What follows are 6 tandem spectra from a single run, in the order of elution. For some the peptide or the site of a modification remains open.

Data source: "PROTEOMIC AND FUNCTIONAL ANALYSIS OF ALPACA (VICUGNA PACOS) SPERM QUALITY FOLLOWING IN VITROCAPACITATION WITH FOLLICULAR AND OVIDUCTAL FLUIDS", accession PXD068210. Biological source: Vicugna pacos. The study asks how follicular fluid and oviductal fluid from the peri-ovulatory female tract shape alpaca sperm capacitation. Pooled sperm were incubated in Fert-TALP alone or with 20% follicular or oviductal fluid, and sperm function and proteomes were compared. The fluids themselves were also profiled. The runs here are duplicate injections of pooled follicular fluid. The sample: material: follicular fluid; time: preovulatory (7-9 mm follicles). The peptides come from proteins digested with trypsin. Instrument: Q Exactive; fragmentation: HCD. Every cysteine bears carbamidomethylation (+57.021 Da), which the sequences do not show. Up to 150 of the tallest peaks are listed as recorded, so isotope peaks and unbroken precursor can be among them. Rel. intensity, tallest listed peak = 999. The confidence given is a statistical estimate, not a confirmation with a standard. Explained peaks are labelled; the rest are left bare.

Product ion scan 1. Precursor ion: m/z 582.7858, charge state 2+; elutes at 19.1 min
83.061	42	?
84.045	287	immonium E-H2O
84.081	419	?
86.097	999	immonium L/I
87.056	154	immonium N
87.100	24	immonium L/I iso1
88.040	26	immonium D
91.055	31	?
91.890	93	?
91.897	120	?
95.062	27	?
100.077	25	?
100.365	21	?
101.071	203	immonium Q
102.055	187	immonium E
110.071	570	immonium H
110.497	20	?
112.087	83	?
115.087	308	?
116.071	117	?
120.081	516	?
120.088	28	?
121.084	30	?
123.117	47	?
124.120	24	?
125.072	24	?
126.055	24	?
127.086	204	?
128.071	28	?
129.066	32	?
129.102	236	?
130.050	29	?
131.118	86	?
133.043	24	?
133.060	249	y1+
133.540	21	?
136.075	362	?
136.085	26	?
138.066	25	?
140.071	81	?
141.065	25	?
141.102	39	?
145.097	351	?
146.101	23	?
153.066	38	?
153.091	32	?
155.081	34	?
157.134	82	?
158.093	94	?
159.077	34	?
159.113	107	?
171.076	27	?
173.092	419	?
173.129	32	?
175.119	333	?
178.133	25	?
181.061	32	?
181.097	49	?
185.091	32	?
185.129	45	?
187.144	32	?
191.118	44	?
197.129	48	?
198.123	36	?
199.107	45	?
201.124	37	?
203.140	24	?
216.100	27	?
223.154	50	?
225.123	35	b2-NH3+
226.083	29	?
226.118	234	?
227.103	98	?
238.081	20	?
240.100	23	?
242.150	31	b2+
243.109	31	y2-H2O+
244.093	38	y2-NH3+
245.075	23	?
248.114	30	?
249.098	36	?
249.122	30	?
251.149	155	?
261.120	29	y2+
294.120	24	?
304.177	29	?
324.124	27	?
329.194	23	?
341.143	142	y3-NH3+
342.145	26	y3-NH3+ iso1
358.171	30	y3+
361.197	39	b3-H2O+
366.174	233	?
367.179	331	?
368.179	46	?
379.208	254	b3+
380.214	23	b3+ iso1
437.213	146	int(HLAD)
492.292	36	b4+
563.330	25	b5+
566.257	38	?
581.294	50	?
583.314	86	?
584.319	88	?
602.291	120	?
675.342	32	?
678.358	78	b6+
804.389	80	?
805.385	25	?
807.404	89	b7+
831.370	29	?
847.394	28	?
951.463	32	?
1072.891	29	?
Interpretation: LQHLADEPQN
P(correct): 95%
Modifications: none; Calculated mass: 1163.5571 Da; Matched intensity: 34%; Taxon: Vicugna pacos; Stretches of unproven order: L1-Q2

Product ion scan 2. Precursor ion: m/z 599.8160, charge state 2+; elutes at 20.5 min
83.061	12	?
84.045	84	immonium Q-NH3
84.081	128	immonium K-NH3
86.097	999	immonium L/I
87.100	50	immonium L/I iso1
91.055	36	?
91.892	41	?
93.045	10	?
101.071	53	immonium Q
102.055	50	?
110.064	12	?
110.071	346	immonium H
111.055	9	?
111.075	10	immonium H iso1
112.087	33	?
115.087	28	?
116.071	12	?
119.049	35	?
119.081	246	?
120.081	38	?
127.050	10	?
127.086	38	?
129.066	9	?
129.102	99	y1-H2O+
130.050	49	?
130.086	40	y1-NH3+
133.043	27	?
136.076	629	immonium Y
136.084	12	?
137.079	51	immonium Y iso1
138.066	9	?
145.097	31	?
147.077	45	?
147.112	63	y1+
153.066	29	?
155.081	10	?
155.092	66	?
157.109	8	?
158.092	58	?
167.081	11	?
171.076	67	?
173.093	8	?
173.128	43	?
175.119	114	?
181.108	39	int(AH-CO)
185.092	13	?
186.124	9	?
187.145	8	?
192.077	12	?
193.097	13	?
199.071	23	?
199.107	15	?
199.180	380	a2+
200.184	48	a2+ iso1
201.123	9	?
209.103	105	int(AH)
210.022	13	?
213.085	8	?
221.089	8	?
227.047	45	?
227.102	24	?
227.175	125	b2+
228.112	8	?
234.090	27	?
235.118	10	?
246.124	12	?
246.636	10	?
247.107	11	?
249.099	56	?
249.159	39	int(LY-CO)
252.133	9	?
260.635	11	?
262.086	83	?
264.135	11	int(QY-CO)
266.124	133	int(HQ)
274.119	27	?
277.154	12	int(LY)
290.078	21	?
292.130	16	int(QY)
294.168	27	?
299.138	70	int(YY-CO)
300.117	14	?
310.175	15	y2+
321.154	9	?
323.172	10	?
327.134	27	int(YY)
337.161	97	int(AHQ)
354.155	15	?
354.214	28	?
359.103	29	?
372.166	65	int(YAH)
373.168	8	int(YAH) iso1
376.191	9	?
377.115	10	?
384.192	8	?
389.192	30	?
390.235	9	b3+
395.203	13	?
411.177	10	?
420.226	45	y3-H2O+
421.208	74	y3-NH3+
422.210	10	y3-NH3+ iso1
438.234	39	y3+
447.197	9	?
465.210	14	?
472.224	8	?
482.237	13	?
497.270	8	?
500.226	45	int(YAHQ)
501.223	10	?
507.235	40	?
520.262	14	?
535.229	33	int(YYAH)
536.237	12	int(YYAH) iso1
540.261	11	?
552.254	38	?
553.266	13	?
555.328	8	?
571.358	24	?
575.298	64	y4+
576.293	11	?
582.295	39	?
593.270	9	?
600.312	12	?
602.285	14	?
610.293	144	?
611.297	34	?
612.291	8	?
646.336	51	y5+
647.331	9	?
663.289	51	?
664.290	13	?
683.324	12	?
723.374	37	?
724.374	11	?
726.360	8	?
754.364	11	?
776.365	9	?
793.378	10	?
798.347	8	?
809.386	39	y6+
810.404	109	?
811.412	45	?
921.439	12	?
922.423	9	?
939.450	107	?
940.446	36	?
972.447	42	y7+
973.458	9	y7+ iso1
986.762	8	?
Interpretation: LLYYAHQYK
P(correct): 95%
Modifications: none; Calculated mass: 1197.6182 Da; Matched intensity: 59%; Taxon: Vicugna pacos; Stretches of unproven order: none

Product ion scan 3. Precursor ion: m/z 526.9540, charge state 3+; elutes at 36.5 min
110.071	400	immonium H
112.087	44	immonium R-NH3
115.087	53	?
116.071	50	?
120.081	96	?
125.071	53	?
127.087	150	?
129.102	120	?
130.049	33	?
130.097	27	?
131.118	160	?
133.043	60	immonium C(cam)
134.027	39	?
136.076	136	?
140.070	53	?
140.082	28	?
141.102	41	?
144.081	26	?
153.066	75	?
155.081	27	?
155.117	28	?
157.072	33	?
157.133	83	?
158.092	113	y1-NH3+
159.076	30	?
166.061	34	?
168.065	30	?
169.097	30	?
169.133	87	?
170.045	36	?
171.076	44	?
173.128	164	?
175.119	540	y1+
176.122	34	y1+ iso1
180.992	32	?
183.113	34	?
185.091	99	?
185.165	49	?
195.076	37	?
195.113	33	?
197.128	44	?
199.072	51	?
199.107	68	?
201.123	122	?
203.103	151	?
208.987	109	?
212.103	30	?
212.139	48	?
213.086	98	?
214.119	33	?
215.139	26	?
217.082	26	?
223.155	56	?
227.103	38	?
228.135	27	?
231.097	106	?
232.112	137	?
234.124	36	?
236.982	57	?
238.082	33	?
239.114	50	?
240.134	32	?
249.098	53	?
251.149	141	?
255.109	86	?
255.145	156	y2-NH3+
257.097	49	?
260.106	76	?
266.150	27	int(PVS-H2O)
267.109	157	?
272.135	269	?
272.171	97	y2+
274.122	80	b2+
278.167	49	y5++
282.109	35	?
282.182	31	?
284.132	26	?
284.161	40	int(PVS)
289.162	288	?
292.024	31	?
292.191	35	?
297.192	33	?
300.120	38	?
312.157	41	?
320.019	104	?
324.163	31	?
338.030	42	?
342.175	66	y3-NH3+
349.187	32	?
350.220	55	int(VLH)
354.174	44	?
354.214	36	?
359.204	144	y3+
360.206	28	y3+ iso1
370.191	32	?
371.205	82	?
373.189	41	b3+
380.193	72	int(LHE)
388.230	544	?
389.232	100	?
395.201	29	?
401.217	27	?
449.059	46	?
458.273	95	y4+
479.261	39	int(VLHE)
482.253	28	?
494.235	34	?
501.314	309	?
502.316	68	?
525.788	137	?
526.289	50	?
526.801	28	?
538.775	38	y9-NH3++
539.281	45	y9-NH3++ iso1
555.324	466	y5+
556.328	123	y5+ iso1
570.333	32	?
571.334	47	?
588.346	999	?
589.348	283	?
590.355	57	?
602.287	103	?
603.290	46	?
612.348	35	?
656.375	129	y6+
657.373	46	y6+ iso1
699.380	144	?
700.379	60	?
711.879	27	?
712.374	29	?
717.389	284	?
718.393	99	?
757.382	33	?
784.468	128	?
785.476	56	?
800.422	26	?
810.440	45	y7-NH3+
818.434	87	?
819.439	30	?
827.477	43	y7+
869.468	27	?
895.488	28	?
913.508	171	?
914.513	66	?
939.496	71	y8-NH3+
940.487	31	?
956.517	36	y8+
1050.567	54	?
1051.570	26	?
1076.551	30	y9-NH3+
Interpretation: LCVLHEK[Carbamyl]TPVSPR
P(correct): 85%
Modifications: carbamylation on K7; Calculated mass: 1577.8348 Da; Matched intensity: 25%; Taxon: Vicugna pacos; Stretches of unproven order: L1-C2, L4-H5

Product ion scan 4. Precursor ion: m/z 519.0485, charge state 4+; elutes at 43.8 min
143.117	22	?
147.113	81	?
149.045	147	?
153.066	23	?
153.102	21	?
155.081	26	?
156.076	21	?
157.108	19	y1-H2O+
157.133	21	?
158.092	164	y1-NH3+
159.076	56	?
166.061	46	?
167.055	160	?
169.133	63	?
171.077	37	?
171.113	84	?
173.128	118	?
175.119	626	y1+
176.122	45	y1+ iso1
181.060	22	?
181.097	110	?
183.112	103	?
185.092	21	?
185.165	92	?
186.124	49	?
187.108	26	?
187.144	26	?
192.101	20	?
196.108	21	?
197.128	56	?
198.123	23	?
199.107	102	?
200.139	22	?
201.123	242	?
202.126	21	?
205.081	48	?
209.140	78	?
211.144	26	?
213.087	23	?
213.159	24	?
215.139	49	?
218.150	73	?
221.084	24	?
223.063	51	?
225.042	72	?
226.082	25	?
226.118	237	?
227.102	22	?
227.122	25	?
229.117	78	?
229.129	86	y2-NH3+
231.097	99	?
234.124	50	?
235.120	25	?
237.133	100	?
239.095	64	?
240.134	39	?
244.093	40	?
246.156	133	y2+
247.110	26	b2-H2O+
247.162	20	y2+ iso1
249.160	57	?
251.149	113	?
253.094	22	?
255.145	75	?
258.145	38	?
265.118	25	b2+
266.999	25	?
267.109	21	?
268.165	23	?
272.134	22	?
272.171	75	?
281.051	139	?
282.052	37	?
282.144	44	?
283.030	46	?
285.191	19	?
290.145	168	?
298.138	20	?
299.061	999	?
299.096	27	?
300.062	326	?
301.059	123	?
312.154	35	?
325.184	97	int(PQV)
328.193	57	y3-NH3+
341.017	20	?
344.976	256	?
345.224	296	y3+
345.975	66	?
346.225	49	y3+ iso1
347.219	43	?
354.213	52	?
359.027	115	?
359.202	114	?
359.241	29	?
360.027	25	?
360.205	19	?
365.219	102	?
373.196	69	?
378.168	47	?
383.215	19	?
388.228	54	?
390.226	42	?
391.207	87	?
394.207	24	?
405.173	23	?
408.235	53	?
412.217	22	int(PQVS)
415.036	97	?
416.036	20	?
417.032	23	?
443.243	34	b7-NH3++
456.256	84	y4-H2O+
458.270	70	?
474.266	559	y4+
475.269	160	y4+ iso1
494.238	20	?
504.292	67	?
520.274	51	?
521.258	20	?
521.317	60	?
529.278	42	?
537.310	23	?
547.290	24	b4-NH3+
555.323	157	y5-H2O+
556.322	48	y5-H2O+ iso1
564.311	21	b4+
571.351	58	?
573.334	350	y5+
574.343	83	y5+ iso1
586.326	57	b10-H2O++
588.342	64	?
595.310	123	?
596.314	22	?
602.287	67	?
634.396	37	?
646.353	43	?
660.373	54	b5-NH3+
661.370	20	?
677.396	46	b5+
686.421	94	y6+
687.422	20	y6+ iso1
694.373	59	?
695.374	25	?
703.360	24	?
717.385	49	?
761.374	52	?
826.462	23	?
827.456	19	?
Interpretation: YTK[Carbamyl]KLPQVSTPTLVEVAR
P(correct): 20%
Other candidates: YTKK[Carbamyl]LPQVSTPTLVEVAR [15%]

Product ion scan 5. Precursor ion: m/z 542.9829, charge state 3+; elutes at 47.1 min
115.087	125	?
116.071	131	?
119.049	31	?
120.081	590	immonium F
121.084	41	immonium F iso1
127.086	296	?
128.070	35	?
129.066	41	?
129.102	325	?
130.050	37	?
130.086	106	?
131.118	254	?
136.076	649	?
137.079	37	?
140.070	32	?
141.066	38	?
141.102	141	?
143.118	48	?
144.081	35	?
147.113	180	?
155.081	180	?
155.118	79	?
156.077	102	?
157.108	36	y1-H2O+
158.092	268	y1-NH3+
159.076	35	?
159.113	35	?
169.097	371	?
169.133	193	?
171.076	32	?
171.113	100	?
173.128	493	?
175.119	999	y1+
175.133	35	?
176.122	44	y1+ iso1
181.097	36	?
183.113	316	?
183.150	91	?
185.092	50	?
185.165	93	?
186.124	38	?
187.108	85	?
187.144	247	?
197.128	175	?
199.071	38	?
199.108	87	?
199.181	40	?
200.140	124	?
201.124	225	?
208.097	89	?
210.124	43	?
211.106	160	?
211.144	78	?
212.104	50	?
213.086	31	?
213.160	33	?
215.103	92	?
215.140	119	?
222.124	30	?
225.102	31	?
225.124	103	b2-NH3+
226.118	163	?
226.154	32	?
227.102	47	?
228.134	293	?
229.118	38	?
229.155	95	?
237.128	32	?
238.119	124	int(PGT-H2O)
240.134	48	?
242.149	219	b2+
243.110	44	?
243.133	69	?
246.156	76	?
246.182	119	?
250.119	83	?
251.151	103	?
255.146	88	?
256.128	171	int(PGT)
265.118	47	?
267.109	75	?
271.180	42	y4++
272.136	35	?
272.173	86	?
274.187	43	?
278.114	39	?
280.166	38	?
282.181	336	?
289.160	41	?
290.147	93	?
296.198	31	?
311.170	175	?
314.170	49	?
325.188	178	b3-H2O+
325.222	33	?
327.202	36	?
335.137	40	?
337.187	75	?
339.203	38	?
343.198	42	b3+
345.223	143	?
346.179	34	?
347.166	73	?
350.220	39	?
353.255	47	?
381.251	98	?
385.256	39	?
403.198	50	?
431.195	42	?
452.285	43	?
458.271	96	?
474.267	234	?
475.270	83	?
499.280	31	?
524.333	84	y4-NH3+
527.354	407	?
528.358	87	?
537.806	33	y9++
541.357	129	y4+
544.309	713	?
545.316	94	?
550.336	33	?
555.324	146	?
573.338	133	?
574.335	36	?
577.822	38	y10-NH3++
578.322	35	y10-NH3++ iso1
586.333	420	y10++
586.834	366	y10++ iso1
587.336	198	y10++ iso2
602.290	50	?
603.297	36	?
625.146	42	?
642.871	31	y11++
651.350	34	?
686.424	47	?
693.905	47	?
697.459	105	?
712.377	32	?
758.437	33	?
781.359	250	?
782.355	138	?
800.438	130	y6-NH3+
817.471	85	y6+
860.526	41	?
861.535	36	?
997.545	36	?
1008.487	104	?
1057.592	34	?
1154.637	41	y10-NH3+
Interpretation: LQTLPGTVFQ[Deamidated]PLRR
P(correct): 80%

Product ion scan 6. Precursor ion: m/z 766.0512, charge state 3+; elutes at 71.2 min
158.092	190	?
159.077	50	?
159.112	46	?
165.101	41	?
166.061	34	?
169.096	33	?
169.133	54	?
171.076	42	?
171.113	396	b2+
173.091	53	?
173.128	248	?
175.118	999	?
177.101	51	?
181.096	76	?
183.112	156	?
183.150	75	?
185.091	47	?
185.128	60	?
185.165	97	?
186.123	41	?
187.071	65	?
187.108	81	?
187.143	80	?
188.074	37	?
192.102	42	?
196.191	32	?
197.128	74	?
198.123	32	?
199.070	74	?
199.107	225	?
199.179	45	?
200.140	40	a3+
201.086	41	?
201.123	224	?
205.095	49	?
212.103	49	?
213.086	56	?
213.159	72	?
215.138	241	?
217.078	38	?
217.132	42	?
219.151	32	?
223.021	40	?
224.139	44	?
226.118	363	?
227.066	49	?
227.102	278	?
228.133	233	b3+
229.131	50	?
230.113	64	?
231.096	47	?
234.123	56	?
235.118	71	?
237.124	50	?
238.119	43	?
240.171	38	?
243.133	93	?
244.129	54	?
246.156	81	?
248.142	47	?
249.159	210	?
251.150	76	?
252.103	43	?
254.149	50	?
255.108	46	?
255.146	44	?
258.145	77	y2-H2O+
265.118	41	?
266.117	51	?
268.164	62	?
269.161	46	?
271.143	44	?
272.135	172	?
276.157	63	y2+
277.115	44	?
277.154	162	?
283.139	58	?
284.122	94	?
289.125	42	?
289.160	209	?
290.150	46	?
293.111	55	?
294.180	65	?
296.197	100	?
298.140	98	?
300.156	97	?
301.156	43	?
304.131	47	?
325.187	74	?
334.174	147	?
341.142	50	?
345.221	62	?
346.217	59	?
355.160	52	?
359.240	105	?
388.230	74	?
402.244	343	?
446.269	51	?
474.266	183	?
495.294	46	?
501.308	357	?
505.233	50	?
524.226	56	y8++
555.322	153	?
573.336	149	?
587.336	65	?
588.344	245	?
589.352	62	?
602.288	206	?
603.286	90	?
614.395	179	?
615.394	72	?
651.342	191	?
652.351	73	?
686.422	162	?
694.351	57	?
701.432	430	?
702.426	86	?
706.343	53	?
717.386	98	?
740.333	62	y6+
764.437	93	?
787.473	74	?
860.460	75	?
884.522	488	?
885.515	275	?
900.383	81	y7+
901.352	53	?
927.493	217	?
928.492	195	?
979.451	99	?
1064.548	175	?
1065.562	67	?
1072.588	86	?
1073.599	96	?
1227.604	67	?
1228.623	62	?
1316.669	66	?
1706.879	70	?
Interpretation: GLGLYLIHGPN[Deamidated]LFCYSDVEK
P(correct): 35%
Other candidates: GLGLYLIHGPNLFCYSDVEK with an M+1 precursor [10%]